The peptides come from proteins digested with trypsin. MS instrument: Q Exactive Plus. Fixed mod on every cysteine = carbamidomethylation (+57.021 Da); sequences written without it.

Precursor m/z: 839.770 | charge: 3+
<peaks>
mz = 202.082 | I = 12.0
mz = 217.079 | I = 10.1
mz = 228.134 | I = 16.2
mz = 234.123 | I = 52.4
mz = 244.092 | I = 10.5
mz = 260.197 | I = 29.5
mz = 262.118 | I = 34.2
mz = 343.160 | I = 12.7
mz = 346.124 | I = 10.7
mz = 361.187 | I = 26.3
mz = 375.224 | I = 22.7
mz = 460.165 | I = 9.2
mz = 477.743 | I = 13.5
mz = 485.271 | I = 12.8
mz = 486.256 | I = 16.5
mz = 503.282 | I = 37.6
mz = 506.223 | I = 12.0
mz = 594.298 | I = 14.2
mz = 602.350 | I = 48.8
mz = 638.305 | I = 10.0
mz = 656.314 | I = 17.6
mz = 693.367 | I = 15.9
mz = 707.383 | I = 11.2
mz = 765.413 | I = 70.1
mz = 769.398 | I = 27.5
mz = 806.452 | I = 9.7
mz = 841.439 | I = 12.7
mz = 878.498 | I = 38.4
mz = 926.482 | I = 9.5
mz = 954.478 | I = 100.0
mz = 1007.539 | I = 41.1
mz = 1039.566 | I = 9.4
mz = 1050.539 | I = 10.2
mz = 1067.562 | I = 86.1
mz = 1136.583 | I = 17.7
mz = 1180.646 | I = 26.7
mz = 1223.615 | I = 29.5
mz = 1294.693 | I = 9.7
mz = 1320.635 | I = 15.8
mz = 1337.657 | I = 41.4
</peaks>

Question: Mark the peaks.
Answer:
y2: 260.20
y3: 375.22
y4: 503.28
y5: 602.35
y6: 765.41
y7: 878.50
y8: 1007.54
y9: 1136.58
y10: 1223.62
y11: 1337.66
b2: 262.12
b3: 361.19
b6: 656.31
b7: 769.40
b9: 954.48
b9++: 477.74
b10: 1067.56
b11: 1180.65
b12: 1294.69
y4-H2O: 485.27
y4-NH3: 486.26
y11-NH3: 1320.64
b6-H2O: 638.31
b10-NH3: 1050.54
a2: 234.12
a9: 926.48
a10: 1039.57
int(NS): 202.08
int(NI): 228.13
int(QD): 244.09
int(VQD): 343.16
int(SEE): 346.12
int(NSEE): 460.17
int(YVQD): 506.22

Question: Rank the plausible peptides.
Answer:
1) NFVASHIANILNSEELYVQDLK (confident)

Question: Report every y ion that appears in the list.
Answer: y2, y3, y4, y5, y6, y7, y8, y9, y10 and y11.

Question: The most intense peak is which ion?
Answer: Assignment for m/z 954.478: b9, i.e. the first 9 residues (NFVASHIAN), charge 1+.

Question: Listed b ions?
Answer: b2, b3, b6, b7, b9, b10, b11 and b12.